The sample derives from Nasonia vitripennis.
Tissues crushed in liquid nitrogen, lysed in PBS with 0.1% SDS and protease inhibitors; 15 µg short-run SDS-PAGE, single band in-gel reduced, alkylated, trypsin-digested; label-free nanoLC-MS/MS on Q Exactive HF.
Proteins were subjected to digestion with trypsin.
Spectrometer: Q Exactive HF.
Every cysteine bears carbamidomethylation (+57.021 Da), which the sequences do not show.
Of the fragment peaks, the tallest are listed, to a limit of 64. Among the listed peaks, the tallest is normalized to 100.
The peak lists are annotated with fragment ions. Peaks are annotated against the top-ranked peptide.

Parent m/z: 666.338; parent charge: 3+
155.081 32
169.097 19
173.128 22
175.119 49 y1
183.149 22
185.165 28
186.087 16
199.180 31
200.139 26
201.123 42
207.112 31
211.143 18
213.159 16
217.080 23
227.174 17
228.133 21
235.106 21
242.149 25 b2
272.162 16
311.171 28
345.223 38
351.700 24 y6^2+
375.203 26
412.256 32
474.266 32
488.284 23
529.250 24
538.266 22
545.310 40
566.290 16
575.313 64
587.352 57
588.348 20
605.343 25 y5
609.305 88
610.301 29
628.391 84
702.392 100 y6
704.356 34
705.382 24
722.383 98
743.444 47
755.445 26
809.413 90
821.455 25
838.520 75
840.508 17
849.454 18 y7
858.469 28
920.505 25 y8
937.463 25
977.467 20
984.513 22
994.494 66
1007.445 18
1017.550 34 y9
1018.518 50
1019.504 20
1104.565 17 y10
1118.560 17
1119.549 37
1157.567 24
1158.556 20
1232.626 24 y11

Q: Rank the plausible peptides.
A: LQTCYVQSPAFPGIYPR
Confidence: 0.99